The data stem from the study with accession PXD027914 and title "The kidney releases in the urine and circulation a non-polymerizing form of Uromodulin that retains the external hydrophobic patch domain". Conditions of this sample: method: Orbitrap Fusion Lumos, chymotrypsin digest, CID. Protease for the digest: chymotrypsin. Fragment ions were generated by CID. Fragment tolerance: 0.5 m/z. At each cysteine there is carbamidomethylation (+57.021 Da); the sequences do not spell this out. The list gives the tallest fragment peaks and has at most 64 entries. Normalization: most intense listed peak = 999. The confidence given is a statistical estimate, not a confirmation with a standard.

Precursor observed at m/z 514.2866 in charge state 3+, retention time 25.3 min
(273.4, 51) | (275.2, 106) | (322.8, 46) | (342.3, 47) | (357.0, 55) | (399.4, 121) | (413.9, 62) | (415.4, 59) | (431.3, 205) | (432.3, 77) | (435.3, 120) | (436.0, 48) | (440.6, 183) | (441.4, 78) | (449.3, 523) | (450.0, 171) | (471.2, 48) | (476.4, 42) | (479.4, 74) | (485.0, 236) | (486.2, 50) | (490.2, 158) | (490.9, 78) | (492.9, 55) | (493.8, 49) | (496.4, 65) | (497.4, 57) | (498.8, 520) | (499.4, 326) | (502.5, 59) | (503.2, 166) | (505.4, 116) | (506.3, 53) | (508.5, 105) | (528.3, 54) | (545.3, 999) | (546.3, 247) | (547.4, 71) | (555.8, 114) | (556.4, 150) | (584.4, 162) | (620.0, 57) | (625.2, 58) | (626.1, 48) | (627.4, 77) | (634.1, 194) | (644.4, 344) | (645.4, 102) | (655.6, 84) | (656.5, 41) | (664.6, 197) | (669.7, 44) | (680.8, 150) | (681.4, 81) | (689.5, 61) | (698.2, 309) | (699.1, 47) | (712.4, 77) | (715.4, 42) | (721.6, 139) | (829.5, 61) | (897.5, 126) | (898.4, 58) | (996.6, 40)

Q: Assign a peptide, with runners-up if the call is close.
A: VNKEIQNAVNGVKQ - very high

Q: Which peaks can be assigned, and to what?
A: 275.2 y2 +KQ, 431.3 y4 +GV, 545.3 y5 +N, 644.4 y6 +V, 715.4 y7 +A, 829.5 y8 +N, 415.4 y8^2, 479.4 y9^2 +Q, 664.6 y12^2 +KEI, 721.6 y13^2 +N, 342.3 b3 +VNK, 584.4 b5 +EI, 712.4 b6 +Q, 413.9 b7^2 +N, 897.5 b8 +A, 449.3 b8^2, 996.6 b9 +V, 498.8 b9^2, 555.8 b10^2 +N, 634.1 b12^2 +GV, 698.2 b13^2 +K, 528.3 y5-NH3, 627.4 y6-NH3, 655.6 y12-H2O^2, 508.5 parent-H2O^3, 432.3 y4 isotope, 546.3 y5 isotope, 645.4 y6 isotope, 898.4 b8 isotope

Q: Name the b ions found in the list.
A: b3, b5, b6, b7, b8, b9, b10, b12 and b13.

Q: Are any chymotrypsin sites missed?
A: The peptide contains none.

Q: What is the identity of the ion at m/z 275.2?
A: Identity of m/z 275.2: y2 - the last 2 residues (KQ), charge 1+.